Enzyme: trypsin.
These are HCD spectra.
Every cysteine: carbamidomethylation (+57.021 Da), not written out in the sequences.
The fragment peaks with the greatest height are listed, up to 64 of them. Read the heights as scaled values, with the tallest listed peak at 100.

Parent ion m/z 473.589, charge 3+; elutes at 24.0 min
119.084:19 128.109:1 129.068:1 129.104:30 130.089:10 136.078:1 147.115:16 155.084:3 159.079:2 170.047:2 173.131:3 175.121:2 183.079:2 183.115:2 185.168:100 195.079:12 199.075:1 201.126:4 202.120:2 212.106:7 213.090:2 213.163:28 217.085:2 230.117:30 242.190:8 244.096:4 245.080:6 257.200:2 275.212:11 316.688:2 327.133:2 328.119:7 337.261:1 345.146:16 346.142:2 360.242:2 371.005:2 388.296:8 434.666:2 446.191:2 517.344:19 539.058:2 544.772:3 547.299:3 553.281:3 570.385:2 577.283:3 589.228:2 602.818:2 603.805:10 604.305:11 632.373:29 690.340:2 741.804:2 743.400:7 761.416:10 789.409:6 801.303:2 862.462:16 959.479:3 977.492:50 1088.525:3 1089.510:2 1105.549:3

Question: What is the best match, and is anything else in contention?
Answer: LVTQDTEN[+0.9840]ELKK (99%)

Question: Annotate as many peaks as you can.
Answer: 185.168 a2; 977.492 y8; 129.104 y1-H2O; 230.117 internal-TQ; 632.373 y5; 213.163 b2; 517.344 y4; 862.462 y7; 147.115 y1; 345.146 internal-TQD; 604.305 y10²⁺ 13C; 275.212 y2; 761.416 y6; 603.805 y10²⁺; 130.089 y1-NH3; 388.296 y3; 242.190 internal-LK; 212.106 internal-TQ-H2O; 743.400 y6-H2O; 245.080 internal-EN[+0.9840]; 201.126 internal-VT; 244.096 internal-QD; 553.281 y9²⁺; 173.131 internal-VT-CO; 1088.525 y9-NH3; 544.772 y9-NH3²⁺; 959.479 y8-H2O; 1105.549 y9; 217.085 internal-DT; 327.133 internal-TQD-H2O; 257.200 y2-H2O; 316.688 y5²⁺; 183.115 internal-VT-H2O; 202.120 internal-TQ-CO; 199.075 internal-DT-H2O